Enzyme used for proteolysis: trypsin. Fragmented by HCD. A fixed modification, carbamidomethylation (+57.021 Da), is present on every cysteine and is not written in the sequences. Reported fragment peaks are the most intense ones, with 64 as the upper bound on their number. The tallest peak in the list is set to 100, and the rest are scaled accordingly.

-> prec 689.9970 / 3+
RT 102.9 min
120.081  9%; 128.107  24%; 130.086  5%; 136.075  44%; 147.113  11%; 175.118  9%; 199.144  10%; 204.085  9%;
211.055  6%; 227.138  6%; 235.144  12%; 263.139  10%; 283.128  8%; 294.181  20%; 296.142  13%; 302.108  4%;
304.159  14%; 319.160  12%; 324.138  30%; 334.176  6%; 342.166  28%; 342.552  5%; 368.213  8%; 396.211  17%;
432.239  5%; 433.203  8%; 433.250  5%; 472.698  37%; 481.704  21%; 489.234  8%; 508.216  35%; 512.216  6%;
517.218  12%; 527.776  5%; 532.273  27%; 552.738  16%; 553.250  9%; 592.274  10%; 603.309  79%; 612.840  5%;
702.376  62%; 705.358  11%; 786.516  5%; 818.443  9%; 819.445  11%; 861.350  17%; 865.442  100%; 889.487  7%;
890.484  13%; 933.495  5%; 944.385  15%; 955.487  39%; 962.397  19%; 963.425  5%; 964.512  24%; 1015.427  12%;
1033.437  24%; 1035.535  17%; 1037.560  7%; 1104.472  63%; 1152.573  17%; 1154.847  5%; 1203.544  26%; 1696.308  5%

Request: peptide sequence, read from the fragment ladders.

Precursor at m/z 689.9970 and 3+, hence neutral mass 2066.969 Da.

Beginning at water plus a proton (19.018), read the y ions from the C-terminus:
y1 175.118: +156.100 = R
y2 304.159: +129.041 = E
y3 433.203: +129.044 = E
y4 532.273: +99.070 = V
y5 603.309: +71.036 = A
y6 702.376: +99.067 = V
y7 865.442: +163.066 = Y
y8 964.512: +99.070 = V
y9 1035.535: +71.023 = A
Between the last y ion and the whole peptide (MH+): 1032.44 = an open gap

With a proton (1.007) as the starting point, the b ladder from the N-terminus reads:
b ion 512.216: +511.209 = an open gap
b ion 861.350: +349.134 = a gap that fits W + Y (order open)
b ion 962.397: +101.047 = T
b ion 1033.437: +71.040 = A
b ion 1104.472: +71.035 = A
b ion 1203.544: +99.072 = V

These singly charged ions give only part of the sequence: <511.209><349.134>TAAVYVAVEER.

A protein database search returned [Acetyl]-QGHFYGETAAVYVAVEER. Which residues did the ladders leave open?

511.209 = [Acetyl]-QGHF (calculated 511.218)
349.134 = YGE (calculated 349.127)
Whole peptide: calculated 2066.970 Da, measured 2066.969.

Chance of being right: 0.99
Assigned peaks:
865.442  y7
603.309  y5
1104.472  b10
702.376  y6
136.075  immonium Y
472.698  b8-H2O++
508.216  b9-H2O++
532.273  y4
1203.544  b11
964.512  y8
1033.437  b9
481.704  b8++
962.397  b8
861.350  b7
1035.535  y9
552.738  b10++
944.385  b8-H2O
304.159  y2
517.218  b9++
235.144  internal VY-CO
1015.427  b9-H2O
263.139  internal VY
120.081  immonium F
175.118  y1
433.203  y3
512.216  b4
334.176  internal AVY